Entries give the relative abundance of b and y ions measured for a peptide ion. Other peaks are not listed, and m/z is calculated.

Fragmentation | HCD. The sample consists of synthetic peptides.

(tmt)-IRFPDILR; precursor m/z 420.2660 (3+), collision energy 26
175.119[340] <y1>
250.181[290] <b2^2+>
288.203[70] <y2>
307.187[230] <y5^2+>
323.716[100] <b3^2+>
343.254[50] <b1>
401.287[480] <y3>
429.755[999] <b5^2+>
486.297[240] <b6^2+>
516.314[210] <y4>
542.839[430] <b7^2+>
613.367[370] <y5>
760.435[90] <y6>

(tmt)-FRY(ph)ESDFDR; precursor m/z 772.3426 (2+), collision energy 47
175.119[999] <y1>
290.146[70] <y2>
377.239[120] <b1>
437.214[360] <y3>
453.210[10] <b4^2+>
496.726[10] <b5^2+>
533.340[40] <b2>
552.241[20] <y4>
554.239[60] <b6^2+>
639.273[40] <y5>
768.316[10] <y6>
992.444[10] <b5>
1107.471[30] <b6>

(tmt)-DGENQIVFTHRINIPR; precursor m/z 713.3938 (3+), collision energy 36
175.119[490] <y1>
272.172[430] <y2>
345.197[330] <b1>
384.746[60] <y6^2+>
385.256[120] <y3>
402.219[140] <b2>
453.275[150] <y7^2+>
499.299[140] <y4>
503.799[50] <y8^2+>
531.261[430] <b3>
577.333[90] <y9^2+>
612.383[310] <y5>
626.867[70] <y10^2+>
645.304[390] <b4>
683.409[70] <y11^2+>
685.849[30] <b10^2+>
747.439[40] <y12^2+>
763.899[80] <b11^2+>
768.484[30] <y6>
773.363[999] <b5>
804.460[140] <y13^2+>
820.441[60] <b12^2+>
877.463[340] <b13^2+>
886.447[390] <b6>
897.492[529] <y15^2+>
934.005[80] <b14^2+>
982.531[150] <b15^2+>
985.515[180] <b7>
1132.584[60] <b8>
1153.659[30] <y9>
1252.727[30] <y10>

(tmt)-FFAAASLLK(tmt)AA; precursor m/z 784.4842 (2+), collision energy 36
377.239[629] <b1>
518.350[350] <y3>
524.307[450] <b2>
595.344[519] <b3>
631.434[270] <y4>
666.381[519] <b4>
704.442[999] <b9^2+>
737.418[220] <b5>
739.960[440] <b10^2+>
744.518[140] <y5>
824.450[400] <b6>
831.550[340] <y6>
902.587[270] <y7>
937.534[230] <b7>
973.624[260] <y8>
1044.661[240] <y9>
1050.619[350] <b8>
1191.730[280] <y10>

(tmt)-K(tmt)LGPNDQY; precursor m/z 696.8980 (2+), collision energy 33
310.140[10] <y2>
427.797[10] <b4^2+>
484.818[70] <b5^2+>
542.332[999] <b6^2+>
587.428[100] <b1>
606.361[310] <b7^2+>
636.262[30] <y5>
693.284[20] <y6>
700.512[50] <b2>
757.534[40] <b3>
806.368[20] <y7>
968.629[10] <b5>
1083.656[30] <b6>

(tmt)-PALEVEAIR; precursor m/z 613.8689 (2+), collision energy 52
175.119[999] <y1>
288.203[100] <y2>
327.223[90] <b1>
359.240[310] <y3>
398.260[559] <b2>
488.283[40] <y4>
511.344[430] <b3>
587.351[100] <y5>
640.387[729] <b4>
716.394[30] <y6>
739.455[150] <b5>
829.478[20] <y7>
868.498[70] <b6>
900.515[20] <y8>

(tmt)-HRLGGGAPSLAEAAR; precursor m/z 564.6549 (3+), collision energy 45
175.119[999] <y1>
184.118[30] <b1^2+>
246.156[100] <y2>
317.193[300] <y3>
347.222[30] <b4^2+>
404.243[60] <b6^2+>
439.762[140] <b7^2+>
446.236[110] <y4>
488.288[100] <b8^2+>
517.273[240] <y5>
531.804[450] <b9^2+>
588.346[230] <b10^2+>
623.865[120] <b11^2+>
630.357[140] <y6>
663.368[40] <y14^2+>
688.386[70] <b12^2+>
717.389[310] <y7>
814.442[170] <y8>
878.516[50] <b7>
1169.627[50] <y13>

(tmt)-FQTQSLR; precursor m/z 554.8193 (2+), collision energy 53
175.119[999] <y1>
288.203[120] <y2>
375.235[70] <y3>
377.239[609] <b1>
503.294[30] <y4>
505.297[430] <b2>
604.341[30] <y5>
606.345[130] <b3>
732.400[30] <y6>
734.403[60] <b4>

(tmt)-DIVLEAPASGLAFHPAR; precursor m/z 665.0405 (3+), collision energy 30
175.119[80] <y1>
240.638[40] <y4^2+>
314.172[30] <y5^2+>
343.209[430] <y3>
345.197[60] <b1>
349.690[60] <y6^2+>
406.232[50] <y7^2+>
434.743[60] <y8^2+>
458.281[120] <b2>
478.259[170] <y9^2+>
480.268[240] <y4>
557.350[440] <b3>
562.304[679] <y11^2+>
597.823[140] <y12^2+>
627.336[320] <y5>
662.344[30] <y13^2+>
670.434[440] <b4>
698.373[430] <y6>
799.476[709] <b5>
811.457[110] <y7>
825.956[60] <b14^2+>
868.479[260] <y8>
870.513[999] <b6>
955.511[330] <y9>
1026.548[180] <y10>
1038.603[40] <b8>
1123.601[310] <y11>
1182.657[70] <b10>

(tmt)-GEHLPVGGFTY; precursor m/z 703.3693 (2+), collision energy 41
182.081[70] <y1>
283.129[70] <y2>
287.192[30] <b1>
382.219[60] <b5^2+>
416.234[300] <b2>
431.753[20] <b6^2+>
460.264[20] <b7^2+>
488.774[30] <b8^2+>
553.293[999] <b3>
666.377[529] <b4>
763.430[30] <b5>
862.498[20] <b6>
919.520[10] <b7>
976.541[20] <b8>

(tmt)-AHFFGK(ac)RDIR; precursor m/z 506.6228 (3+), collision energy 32
175.119[120] <y1>
219.637[30] <b2^2+>
288.203[999] <y2>
293.171[40] <b3^2+>
301.207[40] <b1>
403.230[10] <y3>
438.266[130] <b2>
480.269[10] <b6^2+>
558.319[20] <b7^2+>
559.331[10] <y4>
609.331[10] <y9^2+>
615.833[659] <b8^2+>
672.375[20] <b9^2+>

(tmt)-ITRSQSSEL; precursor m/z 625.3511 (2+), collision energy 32
132.102[50] <y1>
261.145[40] <y2>
343.254[130] <b1>
344.221[80] <b4^2+>
348.177[30] <y3>
408.250[70] <b5^2+>
444.302[30] <b2>
451.766[80] <b6^2+>
495.283[140] <b7^2+>
559.804[999] <b8^2+>
563.267[10] <y5>
600.403[30] <b3>
650.299[10] <y6>
687.435[30] <b4>
806.400[20] <y7>
815.494[20] <b5>
902.526[20] <b6>
907.448[120] <y8>
989.558[20] <b7>
1118.600[20] <b8>